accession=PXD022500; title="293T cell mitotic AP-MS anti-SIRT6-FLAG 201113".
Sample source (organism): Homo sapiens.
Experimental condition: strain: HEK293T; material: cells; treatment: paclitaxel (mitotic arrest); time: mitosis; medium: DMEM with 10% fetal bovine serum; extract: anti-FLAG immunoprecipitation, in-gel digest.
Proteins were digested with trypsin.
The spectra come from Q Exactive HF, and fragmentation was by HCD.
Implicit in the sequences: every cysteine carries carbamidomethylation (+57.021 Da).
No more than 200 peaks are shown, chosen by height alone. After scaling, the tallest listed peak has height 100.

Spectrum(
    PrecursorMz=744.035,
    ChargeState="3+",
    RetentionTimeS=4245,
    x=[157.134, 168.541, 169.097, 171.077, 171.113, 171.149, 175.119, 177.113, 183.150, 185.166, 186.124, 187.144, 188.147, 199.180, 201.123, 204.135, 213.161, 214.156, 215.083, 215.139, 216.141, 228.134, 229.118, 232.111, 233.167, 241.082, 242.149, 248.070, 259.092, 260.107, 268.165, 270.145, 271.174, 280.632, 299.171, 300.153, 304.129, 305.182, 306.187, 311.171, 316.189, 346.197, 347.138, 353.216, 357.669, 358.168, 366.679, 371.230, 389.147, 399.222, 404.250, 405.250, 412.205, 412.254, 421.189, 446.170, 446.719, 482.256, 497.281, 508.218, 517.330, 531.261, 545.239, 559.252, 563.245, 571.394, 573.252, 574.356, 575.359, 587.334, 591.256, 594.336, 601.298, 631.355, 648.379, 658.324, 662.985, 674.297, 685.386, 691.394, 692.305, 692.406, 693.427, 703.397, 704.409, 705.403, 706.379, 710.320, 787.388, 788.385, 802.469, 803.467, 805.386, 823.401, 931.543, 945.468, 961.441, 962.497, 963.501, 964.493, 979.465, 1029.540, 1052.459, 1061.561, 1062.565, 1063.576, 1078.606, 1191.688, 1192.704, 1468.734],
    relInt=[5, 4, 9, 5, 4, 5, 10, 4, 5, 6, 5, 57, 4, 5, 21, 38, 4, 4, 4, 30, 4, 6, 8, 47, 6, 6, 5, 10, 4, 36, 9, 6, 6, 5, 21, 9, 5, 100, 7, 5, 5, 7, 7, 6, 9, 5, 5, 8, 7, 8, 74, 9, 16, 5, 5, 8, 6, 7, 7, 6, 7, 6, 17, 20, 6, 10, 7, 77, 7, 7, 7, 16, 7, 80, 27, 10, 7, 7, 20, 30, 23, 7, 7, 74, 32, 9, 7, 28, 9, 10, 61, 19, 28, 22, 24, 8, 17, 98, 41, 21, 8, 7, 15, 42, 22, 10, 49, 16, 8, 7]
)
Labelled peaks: none made
Call: not identified
Observed mass: 2229.083 Da